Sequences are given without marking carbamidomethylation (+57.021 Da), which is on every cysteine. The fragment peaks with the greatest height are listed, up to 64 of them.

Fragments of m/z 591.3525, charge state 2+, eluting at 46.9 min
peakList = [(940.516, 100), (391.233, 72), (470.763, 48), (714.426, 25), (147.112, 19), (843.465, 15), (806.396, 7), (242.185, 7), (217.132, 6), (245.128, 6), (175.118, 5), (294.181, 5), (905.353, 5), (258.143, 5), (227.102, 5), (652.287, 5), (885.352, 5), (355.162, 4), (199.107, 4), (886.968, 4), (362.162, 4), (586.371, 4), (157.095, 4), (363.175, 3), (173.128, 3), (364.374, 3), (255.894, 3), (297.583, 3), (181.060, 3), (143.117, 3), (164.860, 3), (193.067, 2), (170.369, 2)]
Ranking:
- LKPEQQALVR - 99%
PTMs: none
Theoretical neutral mass: 1180.6928 Da
Intensity explained: 55%
Backbone bonds with an ion: 5 of 9
Fragment ions: 175.118 is y1, 199.107 is internal-PE-28, 227.102 is internal-PE, 242.185 is b2, 355.162 is internal-PEQ, 470.763 is y8^2+, 586.371 is y5, 714.426 is y6, 843.465 is y7, 940.516 is y8

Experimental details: Experimental condition: organism: Bdellovibrio bacteriovorus; material: cells; extract: whole cell extract; method: Q Exactive, HCD, 120 min gradient. Enzyme used for proteolysis: trypsin. Fragmentation method: HCD.